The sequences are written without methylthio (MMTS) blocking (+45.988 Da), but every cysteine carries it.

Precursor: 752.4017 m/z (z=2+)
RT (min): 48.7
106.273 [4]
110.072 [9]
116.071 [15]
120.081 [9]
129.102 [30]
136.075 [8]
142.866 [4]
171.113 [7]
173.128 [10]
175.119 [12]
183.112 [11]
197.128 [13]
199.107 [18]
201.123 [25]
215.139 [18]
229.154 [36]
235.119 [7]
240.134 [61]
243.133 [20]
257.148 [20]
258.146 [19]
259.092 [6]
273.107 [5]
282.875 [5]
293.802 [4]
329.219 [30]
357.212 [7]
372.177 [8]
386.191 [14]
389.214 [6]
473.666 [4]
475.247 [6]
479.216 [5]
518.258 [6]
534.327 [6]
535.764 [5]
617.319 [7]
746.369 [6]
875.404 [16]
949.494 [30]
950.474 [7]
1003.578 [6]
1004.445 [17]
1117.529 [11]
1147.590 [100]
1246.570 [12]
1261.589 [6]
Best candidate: VTGVPTPTVQWYR [probable]
Modifications: none
Formula: C70H106N18O19
Monoisotopic mass: 1502.7882 Da
Error: +0.5 ppm
Bond coverage: 5 of 12
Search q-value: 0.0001
Protein match: LOW QUALITY PROTEIN: obscurin-like (LOC103507575, A0A3Q0IPJ2)
Species: Diaphorina citri
Peak annotations: immonium Y = 136.075; PT-CO internal = 171.113; a2 = 173.128; y1 = 175.119; b2-H2O = 183.112; VP internal = 197.128; PT internal = 199.107; b2 = 201.123; b3-H2O = 240.134; b3 = 258.146; a4 = 329.219; b4 = 357.212; y7++ = 475.247; y7 = 949.494; y9 = 1147.590

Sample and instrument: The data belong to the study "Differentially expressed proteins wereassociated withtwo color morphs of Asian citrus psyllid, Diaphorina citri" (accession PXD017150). Material from Diaphorina citri was analysed. Whole psyllids cryoground, TCA/acetone precipitation, urea/TEAB resuspension, DTT reduction, MMTS alkylation, trypsin digestion, MCX SPE cleanup; LC-MS/MS on a Q Exactive. Digestion protease: trypsin. Analysis was carried out on Q Exactive.